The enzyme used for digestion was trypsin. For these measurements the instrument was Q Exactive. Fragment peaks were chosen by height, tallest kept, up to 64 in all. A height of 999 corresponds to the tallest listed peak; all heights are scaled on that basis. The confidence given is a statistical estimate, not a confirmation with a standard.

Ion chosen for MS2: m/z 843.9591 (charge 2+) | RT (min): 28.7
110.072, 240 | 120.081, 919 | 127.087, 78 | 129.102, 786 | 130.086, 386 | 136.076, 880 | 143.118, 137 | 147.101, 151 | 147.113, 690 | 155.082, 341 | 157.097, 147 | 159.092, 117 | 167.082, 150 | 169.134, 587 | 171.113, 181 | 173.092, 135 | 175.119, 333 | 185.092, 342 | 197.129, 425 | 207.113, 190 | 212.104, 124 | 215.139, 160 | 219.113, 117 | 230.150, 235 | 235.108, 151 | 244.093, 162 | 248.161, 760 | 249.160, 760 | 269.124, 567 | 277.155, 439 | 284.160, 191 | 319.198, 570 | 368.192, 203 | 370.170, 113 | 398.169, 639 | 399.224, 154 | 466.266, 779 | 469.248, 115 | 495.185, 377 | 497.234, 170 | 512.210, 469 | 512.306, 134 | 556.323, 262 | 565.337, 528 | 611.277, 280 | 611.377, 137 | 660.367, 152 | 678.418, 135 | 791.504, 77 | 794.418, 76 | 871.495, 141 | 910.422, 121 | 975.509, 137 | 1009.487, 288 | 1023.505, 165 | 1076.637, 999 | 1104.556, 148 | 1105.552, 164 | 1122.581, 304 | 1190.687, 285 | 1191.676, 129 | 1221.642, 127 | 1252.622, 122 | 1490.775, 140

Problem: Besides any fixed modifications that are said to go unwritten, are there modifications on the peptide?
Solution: No modification to report.

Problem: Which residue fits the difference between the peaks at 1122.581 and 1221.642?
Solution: A difference of 99.061 is observed; it matches valine (V), residue mass 99.068.

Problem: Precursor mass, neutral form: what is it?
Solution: First m/z − 1.00728, then × 2: 1685.904 Da.

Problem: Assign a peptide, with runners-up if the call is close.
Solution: VPGNENPSTLIVFATK (confidence 99%)

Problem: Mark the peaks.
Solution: 147.113 -> y1, 248.161 -> y2, 319.198 -> y3, 466.266 -> y4, 565.337 -> y5, 678.418 -> y6, 791.504 -> y7, 1076.637 -> y10, 1190.687 -> y11, 660.367 -> y12++, 1490.775 -> y14, 794.418 -> y15++, 197.129 -> b2, 368.192 -> b4, 497.234 -> b5, 611.277 -> b6, 1009.487 -> b10, 1122.581 -> b11, 1221.642 -> b12, 129.102 -> y1-H2O, 130.086 -> y1-NH3, 230.150 -> y2-H2O, 1104.556 -> b11-H2O, 1105.552 -> b11-NH3, 169.134 -> a2, 127.087 -> int(PG-CO), 155.082 -> int(PG), 157.097 -> int(PS-CO), 167.082 -> int(PS-H2O), 173.092 -> int(AT), 185.092 -> int(PS), 212.104 -> int(NP), 215.139 -> int(TL), 219.113 -> int(FA), 244.093 -> int(NE), 269.124 -> int(PGN), 398.169 -> int(PGNE), 399.224 -> int(PSTL), 512.210 -> int(PGNEN), 512.306 -> int(PSTLI), 611.377 -> int(PSTLIV), 120.081 -> immonium F